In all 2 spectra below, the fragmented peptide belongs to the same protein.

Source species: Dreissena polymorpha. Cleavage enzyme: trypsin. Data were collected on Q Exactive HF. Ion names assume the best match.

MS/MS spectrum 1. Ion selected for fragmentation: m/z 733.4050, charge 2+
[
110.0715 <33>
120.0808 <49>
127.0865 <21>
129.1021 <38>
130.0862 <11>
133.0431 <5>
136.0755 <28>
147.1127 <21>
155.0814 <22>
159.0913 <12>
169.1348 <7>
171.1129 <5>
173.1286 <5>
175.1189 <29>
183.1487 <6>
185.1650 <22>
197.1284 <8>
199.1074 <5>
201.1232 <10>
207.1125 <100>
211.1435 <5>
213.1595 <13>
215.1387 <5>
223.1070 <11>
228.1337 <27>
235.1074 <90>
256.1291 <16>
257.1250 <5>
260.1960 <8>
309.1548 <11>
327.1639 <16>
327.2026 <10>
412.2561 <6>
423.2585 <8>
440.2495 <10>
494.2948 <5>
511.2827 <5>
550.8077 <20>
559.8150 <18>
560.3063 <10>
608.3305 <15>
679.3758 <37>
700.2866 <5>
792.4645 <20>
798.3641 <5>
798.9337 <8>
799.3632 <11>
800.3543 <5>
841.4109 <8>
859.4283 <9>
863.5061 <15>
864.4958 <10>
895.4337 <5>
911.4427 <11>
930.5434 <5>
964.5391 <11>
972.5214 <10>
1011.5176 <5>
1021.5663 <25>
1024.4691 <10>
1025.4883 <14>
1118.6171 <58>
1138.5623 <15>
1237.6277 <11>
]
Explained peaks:
120.0808,immonium F
127.0865,internal PG-CO
129.1021,y1-H2O
130.0862,y1-NH3
136.0755,immonium Y
147.1127,y1
155.0814,internal PG
183.1487,internal LP-CO
207.1125,a2
211.1435,internal LP
235.1074,b2
256.1291,internal PGT
257.1250,internal ANA
260.1960,y2
327.1639,internal PGTA
423.2585,y3
440.2495,internal PGTAI
494.2948,y4
511.2827,y10²⁺
550.8077,y11-H2O²⁺
559.8150,y11²⁺
608.3305,y5
679.3758,y6
792.4645,y7
863.5061,y8
964.5391,y9
972.5214,b10
1021.5663,y10
1118.6171,y11
Rank 1: SFLPGTAIANAYIK, high, 99%

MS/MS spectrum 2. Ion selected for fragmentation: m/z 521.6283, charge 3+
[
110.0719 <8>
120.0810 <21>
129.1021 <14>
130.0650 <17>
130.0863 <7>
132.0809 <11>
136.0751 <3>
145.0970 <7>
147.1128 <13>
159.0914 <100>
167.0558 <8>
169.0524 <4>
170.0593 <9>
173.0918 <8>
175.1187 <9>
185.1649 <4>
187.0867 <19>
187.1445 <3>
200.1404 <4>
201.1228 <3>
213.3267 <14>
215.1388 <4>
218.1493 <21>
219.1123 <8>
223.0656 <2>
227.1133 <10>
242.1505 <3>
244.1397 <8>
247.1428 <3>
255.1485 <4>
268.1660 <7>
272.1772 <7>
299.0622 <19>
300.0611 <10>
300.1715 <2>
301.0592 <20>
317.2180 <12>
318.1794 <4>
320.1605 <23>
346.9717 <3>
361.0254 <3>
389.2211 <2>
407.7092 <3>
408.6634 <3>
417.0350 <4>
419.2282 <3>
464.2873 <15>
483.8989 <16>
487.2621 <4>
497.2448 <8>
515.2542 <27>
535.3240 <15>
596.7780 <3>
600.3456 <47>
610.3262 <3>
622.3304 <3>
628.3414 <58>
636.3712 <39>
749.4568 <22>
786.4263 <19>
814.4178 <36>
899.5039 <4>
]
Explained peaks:
120.0810,immonium F
129.1021,y1-H2O
130.0863,y1-NH3
145.0970,internal TA-CO
147.1128,y1
159.0914,immonium W
173.0918,internal TA
187.1445,internal LT-CO
200.1404,y2-H2O
201.1228,y2-NH3
215.1388,internal LT
218.1493,y2
219.1123,internal AF
227.1133,b2-NH3
244.1397,b2
247.1428,internal FV
268.1660,y5²⁺
272.1772,internal LW-CO
300.1715,internal LW
317.2180,y3
318.1794,internal AFV
320.1605,internal TAF
389.2211,internal AFVA
407.7092,b7²⁺
419.2282,internal TAFV
464.2873,y4
487.2621,a5
497.2448,b5-H2O
515.2542,b5
535.3240,y5
600.3456,a6
610.3262,b6-H2O
628.3414,b6
636.3712,y6
749.4568,y7
786.4263,a7
814.4178,b7
Rank 1: SRPSSLWLTAFVAK, high, 99%

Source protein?
NTR domain-containing protein (DPMN_128611, A0A9D4JWL6).

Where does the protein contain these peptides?
SFLPGTAIANAYIK (469-482), SRPSSLWLTAFVAK (566-579).

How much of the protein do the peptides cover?
The coverage comes to 28 of 1228 residues, or 2%.